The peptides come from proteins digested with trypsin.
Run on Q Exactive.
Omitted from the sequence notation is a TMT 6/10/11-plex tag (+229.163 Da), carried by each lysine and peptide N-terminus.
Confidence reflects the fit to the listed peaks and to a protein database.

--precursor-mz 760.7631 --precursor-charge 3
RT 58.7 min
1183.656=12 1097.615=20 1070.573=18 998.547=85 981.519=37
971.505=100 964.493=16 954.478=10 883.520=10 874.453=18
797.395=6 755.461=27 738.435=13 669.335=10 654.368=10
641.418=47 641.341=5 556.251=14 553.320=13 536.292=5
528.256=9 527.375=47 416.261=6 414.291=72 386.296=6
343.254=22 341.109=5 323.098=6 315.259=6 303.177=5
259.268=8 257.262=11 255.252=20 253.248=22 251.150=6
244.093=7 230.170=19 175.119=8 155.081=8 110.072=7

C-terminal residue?
Arginine, i.e. R.

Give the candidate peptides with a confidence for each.
* LALNNQDVIVPGYTHLQR: 0.99

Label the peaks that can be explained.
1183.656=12 [y10] 1097.615=20 [b8] 1070.573=18 [y9] 998.547=85 [b7] 981.519=37 [b7-NH3]
971.505=100 [y8] 964.493=16 [?] 954.478=10 [y8-NH3] 883.520=10 [b6] 874.453=18 [y7]
797.395=6 [?] 755.461=27 [b5] 738.435=13 [b5-NH3] 669.335=10 [int(PGYTHL)] 654.368=10 [y5]
641.418=47 [b4] 641.341=5 [?] 556.251=14 [int(PGYTH)] 553.320=13 [y4] 536.292=5 [y4-NH3]
528.256=9 [?] 527.375=47 [b3] 416.261=6 [y3] 414.291=72 [b2] 386.296=6 [a2]
343.254=22 [b1] 341.109=5 [?] 323.098=6 [?] 315.259=6 [a1] 303.177=5 [y2]
259.268=8 [?] 257.262=11 [?] 255.252=20 [?] 253.248=22 [?] 251.150=6 [int(HL)]
244.093=7 [int(QD)] 230.170=19 [whole tag] 175.119=8 [y1] 155.081=8 [int(PG)] 110.072=7 [H immonium]

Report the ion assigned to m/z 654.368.
Identity of m/z 654.368: y5 - the last 5 residues (THLQR), charge 1+.

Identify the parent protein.
argininosuccinate lyase (KIW84_051596, A0A9D5AG87, Pisum sativum), residues 216 to 233.

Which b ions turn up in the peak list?
b1, b2, b3, b4, b5, b6, b7 and b8.